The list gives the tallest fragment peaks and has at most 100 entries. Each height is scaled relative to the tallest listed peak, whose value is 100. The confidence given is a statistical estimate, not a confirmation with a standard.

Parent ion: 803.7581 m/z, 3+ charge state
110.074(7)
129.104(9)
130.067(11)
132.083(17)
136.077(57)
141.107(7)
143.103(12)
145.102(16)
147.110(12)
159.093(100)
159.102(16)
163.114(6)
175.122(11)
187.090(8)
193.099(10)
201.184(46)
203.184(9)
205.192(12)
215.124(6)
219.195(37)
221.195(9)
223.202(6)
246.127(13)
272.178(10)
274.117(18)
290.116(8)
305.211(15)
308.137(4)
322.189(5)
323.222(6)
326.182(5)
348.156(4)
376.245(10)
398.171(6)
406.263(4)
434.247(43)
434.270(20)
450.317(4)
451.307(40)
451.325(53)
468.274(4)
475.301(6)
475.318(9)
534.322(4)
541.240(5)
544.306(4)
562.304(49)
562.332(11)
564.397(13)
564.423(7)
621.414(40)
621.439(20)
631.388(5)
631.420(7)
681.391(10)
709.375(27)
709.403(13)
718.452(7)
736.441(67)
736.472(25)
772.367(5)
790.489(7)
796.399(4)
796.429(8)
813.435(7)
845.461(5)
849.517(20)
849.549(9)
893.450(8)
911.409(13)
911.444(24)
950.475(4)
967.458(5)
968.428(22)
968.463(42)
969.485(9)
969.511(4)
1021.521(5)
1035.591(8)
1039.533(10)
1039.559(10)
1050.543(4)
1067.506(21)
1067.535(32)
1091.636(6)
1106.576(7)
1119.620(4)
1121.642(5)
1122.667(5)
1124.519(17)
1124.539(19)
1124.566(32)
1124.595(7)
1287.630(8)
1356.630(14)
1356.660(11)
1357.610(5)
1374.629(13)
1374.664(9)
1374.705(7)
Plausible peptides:
#1 [iTRAQ8plex]-EQFSDGVGYSWIDGLK[iTRAQ8plex]: very high
Modified residues: an iTRAQ 8-plex tag on the N-terminus and an iTRAQ 8-plex tag on K16; Theoretical neutral mass: 2408.2473 Da; Share of listed intensity explained: 49%; Bonds covered: 15 of 15; Precursor neutral mass: 2408.252 Da; Residues the ladder does not order: none
Assigned peaks: 451.325 y1, 564.397 y2, 621.414 y3, 736.441 y4, 849.549 y5, 1122.667 y7, 434.247 b1, 562.304 b2, 709.375 b3, 796.429 b4, 911.444 b5, 968.463 b6, 1067.535 b7, 1124.566 b8, 1287.630 b9, 1374.664 b10, 718.452 y4-H2O, 544.306 b2-H2O, 1356.630 b10-H2O, 1357.610 b10-NH3, 406.263 a1, 534.322 a2, 681.391 a3, 1039.533 a7, 246.127 int SW-CO, 274.117 int SW, 136.077 Y immonium, 159.093 W immonium, 305.211 whole tag

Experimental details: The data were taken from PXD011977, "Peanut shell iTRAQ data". Sampled organism(s): Arachis hypogaea. The proteins underwent trypsin digestion. Recorded on TripleTOF 5600.